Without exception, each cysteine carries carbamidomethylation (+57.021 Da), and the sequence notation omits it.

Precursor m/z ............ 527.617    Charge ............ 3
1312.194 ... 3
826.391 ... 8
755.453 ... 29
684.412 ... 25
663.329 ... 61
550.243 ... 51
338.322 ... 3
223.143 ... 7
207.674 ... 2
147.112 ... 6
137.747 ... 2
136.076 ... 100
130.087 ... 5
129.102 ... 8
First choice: RMFDLYANVRPAK
Estimated confidence: 90%
Mods: none
Calculated mass: 1579.8293 Da
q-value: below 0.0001
Protein match: 3-isopropylmalate dehydrogenase (leuB, A0A060HEI4)
Order not fixed by the main ion series: R1-D4, N8-A12
Assigned peaks:
* 147.112 = y1
* 684.412 = y6
* 755.453 = y7
* 550.243 = b4
* 663.329 = b5
* 826.391 = b6
* 129.102 = y1-H2O
* 130.087 = y1-NH3
* 136.076 = imm Y

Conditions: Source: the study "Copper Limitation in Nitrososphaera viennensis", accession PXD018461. Source species: Nitrososphaera viennensis EN76. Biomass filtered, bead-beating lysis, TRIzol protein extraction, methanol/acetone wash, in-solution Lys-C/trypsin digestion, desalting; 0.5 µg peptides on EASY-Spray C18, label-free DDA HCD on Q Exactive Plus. Recorded for this sample: strain: EN76; material: cells; treatment: copper limitation (TETA chelator); time: 13 days; extract: TRIzol protein extract. Enzyme used for proteolysis: trypsin. The instrument used was Q Exactive Plus. Where isotope peaks gave a fragment's charge, it was converted to its singly charged m/z.